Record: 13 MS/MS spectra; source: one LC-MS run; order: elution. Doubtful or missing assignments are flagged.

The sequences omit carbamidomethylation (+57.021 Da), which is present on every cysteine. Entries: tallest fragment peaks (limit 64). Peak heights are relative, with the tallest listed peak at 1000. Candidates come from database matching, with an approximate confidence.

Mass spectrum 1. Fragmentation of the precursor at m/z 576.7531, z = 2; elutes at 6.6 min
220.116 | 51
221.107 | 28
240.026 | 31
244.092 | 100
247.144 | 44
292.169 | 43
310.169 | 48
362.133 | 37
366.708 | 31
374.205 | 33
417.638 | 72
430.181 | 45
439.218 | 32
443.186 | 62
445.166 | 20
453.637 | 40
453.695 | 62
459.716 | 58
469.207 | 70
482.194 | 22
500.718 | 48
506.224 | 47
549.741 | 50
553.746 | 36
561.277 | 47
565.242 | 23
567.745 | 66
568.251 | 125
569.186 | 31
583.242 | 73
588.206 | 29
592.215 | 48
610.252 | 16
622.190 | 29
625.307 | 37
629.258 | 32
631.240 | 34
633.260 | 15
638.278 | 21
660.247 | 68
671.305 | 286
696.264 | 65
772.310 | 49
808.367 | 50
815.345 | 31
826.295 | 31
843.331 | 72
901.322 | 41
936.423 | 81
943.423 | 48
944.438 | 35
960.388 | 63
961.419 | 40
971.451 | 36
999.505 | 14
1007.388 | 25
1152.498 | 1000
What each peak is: -
ID: unidentified

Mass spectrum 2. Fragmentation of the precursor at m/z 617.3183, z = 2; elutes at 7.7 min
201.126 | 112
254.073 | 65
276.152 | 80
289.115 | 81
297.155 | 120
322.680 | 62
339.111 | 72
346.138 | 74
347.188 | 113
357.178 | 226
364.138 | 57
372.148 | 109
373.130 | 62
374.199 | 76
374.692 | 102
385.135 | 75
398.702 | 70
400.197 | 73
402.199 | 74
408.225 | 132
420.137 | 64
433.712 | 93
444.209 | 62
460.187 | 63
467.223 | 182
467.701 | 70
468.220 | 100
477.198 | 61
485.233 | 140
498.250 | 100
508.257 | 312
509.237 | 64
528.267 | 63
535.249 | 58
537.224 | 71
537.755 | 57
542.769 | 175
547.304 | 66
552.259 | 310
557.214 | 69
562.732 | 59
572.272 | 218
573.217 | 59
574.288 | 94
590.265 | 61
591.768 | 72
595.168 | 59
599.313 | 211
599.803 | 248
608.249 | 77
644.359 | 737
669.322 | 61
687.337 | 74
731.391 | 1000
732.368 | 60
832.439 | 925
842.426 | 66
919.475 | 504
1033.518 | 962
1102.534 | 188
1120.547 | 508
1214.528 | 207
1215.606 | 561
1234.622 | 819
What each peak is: -
ID: unassigned

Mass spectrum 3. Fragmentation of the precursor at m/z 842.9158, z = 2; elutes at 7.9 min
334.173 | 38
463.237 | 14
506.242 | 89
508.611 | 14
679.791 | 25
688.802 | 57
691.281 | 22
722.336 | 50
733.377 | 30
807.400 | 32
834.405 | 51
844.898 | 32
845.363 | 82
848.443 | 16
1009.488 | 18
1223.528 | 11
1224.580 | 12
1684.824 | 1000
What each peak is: -
ID: no peptide assigned

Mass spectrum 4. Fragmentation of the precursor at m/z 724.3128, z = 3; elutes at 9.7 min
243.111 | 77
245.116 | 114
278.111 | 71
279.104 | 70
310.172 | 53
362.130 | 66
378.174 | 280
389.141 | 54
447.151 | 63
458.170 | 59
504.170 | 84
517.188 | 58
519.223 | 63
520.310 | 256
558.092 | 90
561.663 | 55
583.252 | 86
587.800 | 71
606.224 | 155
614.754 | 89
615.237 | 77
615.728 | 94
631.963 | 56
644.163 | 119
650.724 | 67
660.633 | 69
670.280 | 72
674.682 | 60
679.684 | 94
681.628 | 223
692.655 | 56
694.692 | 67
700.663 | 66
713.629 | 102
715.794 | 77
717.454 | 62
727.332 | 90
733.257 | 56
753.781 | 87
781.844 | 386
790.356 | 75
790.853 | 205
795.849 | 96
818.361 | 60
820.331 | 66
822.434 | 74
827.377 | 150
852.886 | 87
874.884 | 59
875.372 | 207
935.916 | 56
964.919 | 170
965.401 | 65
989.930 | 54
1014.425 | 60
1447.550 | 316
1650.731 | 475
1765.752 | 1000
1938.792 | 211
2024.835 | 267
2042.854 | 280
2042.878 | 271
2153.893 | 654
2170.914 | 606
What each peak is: -
ID: none found

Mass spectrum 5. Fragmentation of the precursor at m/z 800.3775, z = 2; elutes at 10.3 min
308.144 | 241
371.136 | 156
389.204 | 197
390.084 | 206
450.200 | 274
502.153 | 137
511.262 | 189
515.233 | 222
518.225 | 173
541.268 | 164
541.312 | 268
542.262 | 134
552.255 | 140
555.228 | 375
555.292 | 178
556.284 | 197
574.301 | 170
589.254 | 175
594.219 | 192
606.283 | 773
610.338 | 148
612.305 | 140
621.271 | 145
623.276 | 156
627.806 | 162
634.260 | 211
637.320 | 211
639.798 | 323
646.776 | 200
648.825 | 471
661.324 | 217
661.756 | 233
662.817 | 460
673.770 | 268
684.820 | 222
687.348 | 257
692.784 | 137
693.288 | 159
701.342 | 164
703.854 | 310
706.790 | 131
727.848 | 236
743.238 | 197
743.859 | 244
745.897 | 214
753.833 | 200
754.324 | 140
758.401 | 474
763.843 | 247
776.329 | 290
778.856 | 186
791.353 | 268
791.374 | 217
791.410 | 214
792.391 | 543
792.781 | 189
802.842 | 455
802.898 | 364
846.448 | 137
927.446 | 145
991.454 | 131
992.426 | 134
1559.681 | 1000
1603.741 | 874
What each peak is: -
ID: no peptide assigned

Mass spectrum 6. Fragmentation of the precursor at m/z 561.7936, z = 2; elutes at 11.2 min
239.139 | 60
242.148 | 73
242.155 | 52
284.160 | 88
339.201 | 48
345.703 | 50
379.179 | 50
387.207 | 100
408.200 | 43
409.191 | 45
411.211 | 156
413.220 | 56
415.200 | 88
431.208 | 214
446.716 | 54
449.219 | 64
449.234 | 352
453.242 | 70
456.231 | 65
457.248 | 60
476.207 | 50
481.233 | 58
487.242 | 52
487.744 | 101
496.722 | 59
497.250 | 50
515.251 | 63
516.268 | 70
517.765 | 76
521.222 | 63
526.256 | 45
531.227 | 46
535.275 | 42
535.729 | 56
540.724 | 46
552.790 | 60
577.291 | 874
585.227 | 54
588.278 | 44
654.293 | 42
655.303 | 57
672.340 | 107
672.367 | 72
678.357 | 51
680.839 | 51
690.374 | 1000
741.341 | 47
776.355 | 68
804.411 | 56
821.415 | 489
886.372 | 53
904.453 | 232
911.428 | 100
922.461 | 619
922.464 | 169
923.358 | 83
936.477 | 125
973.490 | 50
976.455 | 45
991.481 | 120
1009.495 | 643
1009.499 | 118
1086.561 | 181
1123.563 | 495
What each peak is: 449.234 y4; 577.291 y5 +Q; 690.374 y6 +L; 821.415 y7 +M; 411.211 y7 2+; 922.464 y8 +T; 1009.499 y9 +S; 672.367 y6-H2O; 904.453 y8-H2O; 991.481 y9-H2O; 284.160 b3-H2O; 415.200 b4-H2O; 552.790 prec-H2O 2+; 242.148 int LQ
ID: LSTMLQNTSK
Probability correct: 99%
Not ruled out: -
Molecular formula: C46H83N13O17S
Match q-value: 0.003

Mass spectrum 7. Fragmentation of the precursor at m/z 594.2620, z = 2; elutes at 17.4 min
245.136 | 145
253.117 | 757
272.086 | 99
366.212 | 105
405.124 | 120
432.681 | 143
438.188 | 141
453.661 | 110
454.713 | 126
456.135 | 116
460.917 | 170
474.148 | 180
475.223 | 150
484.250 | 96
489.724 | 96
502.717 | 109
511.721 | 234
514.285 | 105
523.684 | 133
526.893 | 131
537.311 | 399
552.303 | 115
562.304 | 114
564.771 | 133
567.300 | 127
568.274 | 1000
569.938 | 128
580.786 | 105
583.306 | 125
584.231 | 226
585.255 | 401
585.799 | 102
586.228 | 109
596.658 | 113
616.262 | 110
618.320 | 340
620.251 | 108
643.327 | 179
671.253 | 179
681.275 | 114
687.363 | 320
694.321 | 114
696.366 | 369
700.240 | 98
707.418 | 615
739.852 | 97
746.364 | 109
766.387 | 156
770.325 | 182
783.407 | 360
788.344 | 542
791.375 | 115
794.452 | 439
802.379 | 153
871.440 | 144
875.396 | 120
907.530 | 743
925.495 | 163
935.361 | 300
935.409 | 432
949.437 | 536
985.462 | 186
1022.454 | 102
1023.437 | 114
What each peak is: -
ID: unassigned

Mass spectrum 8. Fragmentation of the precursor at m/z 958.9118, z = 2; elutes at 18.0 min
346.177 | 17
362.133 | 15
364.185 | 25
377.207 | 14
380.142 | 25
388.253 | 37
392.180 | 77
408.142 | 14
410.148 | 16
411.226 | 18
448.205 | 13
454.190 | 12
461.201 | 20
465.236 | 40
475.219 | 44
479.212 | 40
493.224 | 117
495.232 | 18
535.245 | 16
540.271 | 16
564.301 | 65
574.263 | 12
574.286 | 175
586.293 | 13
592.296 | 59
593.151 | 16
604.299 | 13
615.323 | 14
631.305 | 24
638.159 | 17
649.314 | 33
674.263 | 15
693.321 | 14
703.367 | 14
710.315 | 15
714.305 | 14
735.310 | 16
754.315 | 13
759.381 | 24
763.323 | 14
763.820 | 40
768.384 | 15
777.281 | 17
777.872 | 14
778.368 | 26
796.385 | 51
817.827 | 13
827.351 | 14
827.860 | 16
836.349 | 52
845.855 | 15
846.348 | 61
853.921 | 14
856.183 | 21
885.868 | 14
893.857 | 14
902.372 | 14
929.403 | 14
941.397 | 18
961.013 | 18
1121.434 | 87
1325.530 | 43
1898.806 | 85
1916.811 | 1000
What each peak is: -
ID: unassigned

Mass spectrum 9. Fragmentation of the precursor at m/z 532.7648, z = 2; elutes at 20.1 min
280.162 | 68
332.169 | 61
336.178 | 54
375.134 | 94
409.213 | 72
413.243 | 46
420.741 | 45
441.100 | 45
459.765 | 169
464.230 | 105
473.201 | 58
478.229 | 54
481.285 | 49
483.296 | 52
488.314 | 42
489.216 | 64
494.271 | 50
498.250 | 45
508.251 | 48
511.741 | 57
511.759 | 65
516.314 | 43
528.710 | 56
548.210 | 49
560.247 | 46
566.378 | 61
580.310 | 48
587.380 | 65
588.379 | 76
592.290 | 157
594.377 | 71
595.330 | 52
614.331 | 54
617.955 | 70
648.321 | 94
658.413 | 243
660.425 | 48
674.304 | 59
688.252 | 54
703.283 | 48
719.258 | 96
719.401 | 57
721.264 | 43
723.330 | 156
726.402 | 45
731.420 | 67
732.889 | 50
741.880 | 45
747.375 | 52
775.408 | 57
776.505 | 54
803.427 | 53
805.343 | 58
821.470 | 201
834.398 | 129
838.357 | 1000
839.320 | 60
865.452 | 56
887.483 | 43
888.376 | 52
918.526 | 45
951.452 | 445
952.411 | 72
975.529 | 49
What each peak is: 464.230 y3 +WMK; 592.290 y4 +Q; 723.330 y5 +M; 838.357 y6 +D; 375.134 int DMQ
ID: LLDMQWMK
Probability correct: 95%
Not ruled out: -
Molecular formula: C48H77N11O12S2
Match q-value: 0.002

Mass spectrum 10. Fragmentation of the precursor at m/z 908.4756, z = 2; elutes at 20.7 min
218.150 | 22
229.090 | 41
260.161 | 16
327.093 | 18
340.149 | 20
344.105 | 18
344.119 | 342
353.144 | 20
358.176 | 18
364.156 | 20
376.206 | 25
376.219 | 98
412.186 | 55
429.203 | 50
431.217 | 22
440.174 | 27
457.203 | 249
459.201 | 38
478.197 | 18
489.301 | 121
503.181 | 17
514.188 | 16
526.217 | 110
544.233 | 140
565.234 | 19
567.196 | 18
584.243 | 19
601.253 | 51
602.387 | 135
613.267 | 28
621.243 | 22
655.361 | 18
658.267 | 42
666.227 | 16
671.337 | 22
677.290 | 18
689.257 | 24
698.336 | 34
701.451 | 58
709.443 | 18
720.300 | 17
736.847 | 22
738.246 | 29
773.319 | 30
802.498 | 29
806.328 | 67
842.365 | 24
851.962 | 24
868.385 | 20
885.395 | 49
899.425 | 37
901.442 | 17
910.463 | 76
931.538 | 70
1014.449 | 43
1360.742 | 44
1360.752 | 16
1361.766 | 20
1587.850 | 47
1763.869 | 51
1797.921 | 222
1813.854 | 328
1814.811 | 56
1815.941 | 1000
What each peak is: -
ID: not identified

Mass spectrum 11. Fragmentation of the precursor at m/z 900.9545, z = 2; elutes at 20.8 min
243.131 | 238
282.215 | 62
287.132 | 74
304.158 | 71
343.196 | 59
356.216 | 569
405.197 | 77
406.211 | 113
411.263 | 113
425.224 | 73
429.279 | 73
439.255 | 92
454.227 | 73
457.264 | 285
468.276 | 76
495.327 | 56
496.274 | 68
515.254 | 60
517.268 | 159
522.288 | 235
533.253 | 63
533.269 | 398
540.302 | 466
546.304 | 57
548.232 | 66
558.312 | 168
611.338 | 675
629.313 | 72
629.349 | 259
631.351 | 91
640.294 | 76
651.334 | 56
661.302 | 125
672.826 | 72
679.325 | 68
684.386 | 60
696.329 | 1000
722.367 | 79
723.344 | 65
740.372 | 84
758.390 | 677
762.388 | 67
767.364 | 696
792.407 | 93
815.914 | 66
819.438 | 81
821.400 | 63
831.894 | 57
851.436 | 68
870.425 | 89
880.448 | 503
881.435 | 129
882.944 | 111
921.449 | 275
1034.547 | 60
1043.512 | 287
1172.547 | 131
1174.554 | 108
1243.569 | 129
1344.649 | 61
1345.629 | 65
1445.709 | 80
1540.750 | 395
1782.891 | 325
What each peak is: -
ID: unknown

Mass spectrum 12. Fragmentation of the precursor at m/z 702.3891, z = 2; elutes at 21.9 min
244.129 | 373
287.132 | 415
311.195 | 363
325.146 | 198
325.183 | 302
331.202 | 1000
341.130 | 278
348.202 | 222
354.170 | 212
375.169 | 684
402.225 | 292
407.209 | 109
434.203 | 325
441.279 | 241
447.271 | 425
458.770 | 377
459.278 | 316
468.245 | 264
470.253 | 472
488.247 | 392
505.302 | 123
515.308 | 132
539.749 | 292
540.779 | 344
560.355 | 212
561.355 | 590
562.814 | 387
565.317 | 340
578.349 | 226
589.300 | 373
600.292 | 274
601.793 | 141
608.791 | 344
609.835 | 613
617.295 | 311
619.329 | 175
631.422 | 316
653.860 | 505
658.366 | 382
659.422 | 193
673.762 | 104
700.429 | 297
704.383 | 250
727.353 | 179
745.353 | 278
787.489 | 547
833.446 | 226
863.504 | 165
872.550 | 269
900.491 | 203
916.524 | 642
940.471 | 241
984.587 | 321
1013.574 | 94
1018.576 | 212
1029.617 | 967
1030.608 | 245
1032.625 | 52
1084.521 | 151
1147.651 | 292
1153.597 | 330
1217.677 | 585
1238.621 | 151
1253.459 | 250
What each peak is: -
ID: no peptide assigned

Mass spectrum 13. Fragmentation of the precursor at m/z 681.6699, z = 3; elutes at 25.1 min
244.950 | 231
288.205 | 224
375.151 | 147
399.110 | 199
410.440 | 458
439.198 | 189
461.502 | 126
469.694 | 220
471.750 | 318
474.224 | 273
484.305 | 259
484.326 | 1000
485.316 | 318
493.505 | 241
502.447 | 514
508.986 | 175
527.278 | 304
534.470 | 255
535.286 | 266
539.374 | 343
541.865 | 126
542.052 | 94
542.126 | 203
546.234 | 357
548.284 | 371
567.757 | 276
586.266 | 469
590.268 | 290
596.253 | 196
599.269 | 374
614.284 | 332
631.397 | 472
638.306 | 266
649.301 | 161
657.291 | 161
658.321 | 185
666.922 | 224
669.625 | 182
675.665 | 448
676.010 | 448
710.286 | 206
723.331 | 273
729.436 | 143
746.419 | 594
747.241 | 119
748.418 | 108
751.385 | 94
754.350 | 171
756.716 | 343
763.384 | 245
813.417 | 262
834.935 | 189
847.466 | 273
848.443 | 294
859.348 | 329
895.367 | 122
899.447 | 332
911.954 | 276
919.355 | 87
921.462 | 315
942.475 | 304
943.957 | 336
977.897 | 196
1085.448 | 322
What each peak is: -
ID: none found

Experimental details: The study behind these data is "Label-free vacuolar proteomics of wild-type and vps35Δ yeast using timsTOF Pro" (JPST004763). The sample comes from Saccharomyces cerevisiae. The proteins underwent trypsin digestion. Source instrument: timsTOF Pro.